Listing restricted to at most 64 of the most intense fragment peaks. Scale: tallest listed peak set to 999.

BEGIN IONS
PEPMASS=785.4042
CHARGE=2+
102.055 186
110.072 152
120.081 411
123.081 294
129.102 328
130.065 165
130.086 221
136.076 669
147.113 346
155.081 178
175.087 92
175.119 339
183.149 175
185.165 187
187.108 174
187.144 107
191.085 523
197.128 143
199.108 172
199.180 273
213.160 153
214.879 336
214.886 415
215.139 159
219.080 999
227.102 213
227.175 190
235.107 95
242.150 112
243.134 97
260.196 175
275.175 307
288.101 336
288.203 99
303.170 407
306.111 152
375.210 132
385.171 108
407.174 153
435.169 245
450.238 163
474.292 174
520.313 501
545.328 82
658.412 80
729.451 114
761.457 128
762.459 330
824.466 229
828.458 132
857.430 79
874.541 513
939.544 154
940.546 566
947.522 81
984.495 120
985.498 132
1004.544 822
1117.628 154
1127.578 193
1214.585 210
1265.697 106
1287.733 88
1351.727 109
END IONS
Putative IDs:
* M[+15.9949]ASFIGAM[+15.9949]AIADLVK, 0.98
Chemical formula: C69H116N16O21S2
Calculated monoisotopic mass: 1568.7942 Da
Matched intensity: 40%
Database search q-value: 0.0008
Neutral mass: 1568.794 Da
Ions assigned:
  120.08 imm F
  129.10 y1-H2O
  130.09 y1-NH3
  147.11 y1
  155.08 b2-CH4SO
  191.09 a2
  219.08 b2
  242.15 internal IGA
  288.10 b3-H2O
  306.11 b3
  435.17 b4-H2O
  474.29 y4
  545.33 y5
  658.41 y6
  729.45 y7
  940.55 y10-CH4SO
  947.52 y9
  1004.54 y10
  1117.63 y11
  1287.73 y13-CH4SO
  1351.73 y13

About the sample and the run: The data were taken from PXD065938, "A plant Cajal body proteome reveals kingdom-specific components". Source organism: Nicotiana benthamiana. Recorded for this sample: material: leaf; extract: streptavidin-enriched biotinylated proteins; treatment: biotin labelling; method: Q Exactive HF, top7; pooled peak list. The protein sample was treated with trypsin for digestion. Processing: isotope clusters collapsed and converted to charge 1; other peaks left as measured.